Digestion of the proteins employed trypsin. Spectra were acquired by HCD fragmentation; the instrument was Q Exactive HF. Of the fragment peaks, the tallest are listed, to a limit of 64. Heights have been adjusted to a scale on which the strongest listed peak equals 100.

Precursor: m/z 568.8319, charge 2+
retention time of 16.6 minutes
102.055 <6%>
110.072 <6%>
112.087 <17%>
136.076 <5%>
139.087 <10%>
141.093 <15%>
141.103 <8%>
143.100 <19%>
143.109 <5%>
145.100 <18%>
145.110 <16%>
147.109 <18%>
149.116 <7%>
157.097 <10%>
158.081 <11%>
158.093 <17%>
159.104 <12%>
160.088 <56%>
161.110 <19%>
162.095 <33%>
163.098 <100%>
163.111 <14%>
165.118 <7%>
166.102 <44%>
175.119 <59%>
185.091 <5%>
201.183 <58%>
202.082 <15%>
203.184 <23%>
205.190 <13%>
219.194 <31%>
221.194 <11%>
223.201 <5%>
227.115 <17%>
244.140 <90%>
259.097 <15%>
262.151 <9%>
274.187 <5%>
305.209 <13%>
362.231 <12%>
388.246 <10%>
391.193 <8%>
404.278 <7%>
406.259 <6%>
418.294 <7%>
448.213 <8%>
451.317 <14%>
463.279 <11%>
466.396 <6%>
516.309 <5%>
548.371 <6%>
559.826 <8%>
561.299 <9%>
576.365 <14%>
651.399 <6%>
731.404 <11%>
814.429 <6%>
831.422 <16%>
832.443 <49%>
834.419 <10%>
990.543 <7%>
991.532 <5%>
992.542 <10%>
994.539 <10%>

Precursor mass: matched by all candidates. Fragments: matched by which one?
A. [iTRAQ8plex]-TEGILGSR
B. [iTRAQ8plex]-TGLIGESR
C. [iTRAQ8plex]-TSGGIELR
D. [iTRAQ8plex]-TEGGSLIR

Answer: B
Match counts for b and y ions: 4 for A, 9 for B, 3 for C and 3 for D.

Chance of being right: 99%
Annotated peaks: 102.055 -> imm E; 112.087 -> imm R-NH3; 158.093 -> y(1)-NH3; 175.119 -> y(1); 244.140 -> y(2)-H2O; 262.151 -> y(2); 391.193 -> y(3); 406.259 -> b(1); 448.213 -> y(4); 463.279 -> b(2); 548.371 -> a(3); 559.826 -> p-H2O++; 561.299 -> y(5); 576.365 -> b(3); 731.404 -> y(7)